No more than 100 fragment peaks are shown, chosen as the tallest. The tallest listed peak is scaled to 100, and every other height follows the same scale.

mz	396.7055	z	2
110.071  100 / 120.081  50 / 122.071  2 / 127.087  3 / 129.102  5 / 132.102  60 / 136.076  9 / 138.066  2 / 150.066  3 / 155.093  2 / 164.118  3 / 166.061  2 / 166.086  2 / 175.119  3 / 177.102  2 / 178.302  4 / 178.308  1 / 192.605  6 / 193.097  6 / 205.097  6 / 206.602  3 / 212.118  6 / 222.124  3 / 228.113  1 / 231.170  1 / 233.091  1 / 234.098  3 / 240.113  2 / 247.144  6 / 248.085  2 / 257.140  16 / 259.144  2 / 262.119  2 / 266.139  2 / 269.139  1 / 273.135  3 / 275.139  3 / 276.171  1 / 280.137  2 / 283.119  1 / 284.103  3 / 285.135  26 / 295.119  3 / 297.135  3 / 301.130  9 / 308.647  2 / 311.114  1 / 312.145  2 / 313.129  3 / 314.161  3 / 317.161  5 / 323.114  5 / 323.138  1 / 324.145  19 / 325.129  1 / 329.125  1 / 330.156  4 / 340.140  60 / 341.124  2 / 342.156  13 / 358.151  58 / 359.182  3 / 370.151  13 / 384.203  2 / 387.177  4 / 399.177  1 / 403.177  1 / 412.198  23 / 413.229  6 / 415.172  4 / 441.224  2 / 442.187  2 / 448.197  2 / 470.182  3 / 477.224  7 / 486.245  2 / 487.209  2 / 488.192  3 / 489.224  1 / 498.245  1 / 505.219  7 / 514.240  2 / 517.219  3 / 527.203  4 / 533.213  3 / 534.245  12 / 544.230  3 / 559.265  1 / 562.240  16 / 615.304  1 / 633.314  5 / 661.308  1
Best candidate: GYHFGVL - 70%
Measured neutral mass: 791.396 Da
Fragment annotation: 132.10 is y1, 231.17 is y2, 358.15 is b3, 505.22 is b4, 562.24 is b5, 661.31 is b6, 340.14 is b3-H2O, 487.21 is b4-H2O, 544.23 is b5-H2O, 193.10 is a2, 330.16 is a3, 477.22 is a4, 534.25 is a5, 633.31 is a6, 177.10 is int(FG-CO), 205.10 is int(FG), 257.14 is int(HF-CO), 273.14 is int(YH-CO), 285.14 is int(HF), 301.13 is int(YH), 342.16 is int(HFG), 441.22 is int(HFGV), 448.20 is int(YHF), 110.07 is Imm-H, 120.08 is Imm-F, 136.08 is Imm-Y

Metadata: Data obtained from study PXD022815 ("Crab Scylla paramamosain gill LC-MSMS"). The sample analysed here came from Scylla paramamosain. Proteins were subjected to digestion with trypsin. Tandem mass spectra were obtained on Orbitrap Fusion Lumos by means of HCD fragmentation.